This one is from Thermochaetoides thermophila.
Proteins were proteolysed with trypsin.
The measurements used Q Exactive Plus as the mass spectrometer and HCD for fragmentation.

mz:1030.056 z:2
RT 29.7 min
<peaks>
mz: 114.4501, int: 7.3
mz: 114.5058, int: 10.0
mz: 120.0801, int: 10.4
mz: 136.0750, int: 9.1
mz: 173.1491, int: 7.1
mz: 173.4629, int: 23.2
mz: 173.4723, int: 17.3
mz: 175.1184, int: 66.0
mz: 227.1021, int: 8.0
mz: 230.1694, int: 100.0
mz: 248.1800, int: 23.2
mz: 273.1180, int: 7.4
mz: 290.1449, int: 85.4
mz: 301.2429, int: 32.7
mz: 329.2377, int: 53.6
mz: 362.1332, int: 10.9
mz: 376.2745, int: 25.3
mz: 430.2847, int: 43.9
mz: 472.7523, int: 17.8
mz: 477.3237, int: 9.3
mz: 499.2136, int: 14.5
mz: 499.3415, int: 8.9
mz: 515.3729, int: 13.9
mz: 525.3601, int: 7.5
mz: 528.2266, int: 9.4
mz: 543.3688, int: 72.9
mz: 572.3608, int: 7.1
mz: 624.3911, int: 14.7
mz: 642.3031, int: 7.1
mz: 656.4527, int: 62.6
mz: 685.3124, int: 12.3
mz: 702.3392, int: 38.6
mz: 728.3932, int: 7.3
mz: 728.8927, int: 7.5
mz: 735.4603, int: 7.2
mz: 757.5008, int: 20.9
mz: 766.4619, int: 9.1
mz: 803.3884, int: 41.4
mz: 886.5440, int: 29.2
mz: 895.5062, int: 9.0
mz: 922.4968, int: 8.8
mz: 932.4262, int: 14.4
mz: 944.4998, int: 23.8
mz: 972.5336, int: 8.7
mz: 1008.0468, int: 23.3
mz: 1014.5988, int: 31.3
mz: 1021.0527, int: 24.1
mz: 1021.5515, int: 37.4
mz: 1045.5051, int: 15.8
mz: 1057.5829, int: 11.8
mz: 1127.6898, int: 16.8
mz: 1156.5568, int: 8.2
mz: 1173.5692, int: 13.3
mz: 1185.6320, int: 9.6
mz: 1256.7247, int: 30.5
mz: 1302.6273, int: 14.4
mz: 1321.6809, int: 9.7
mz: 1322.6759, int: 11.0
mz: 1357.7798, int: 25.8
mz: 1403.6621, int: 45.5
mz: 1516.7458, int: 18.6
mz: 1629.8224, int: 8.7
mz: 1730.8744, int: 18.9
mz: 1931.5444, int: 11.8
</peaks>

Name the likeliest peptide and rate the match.
1. [TMT6plex]-VTLITEQLETPSLDDR (prob. 99%)

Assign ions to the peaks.
ion	m/z
y(1)	175.12
intact tag	230.17
y(2)-17	273.12
y(2)	290.14
a(1)	301.24
b(1)	329.24
b(2)	430.28
a(3)	515.37
b(3)-18	525.36
int(PSLDD)	528.23
b(3)	543.37
b(4)	656.45
y(6)-17	685.31
y(6)	702.34
b(5)	757.50
y(7)	803.39
b(6)	886.54
y(8)	932.43
b(7)	1014.60
p-18^2	1021.05
p-17^2	1021.55
y(9)	1045.51
b(8)	1127.69
y(10)	1173.57
b(9)	1256.72
b(10)	1357.78
y(12)	1403.66
y(13)	1516.75
y(14)	1629.82
y(15)	1730.87

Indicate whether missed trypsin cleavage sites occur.
None present.

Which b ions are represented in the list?
b1, b2, b3, b4, b5, b6, b7, b8, b9 and b10.

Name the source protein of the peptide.
Ubiquitin carboxyl-terminal hydrolase-like protein (CTHT_0026420, G0S6J3, Chaetomium thermophilum), residues 26 to 41.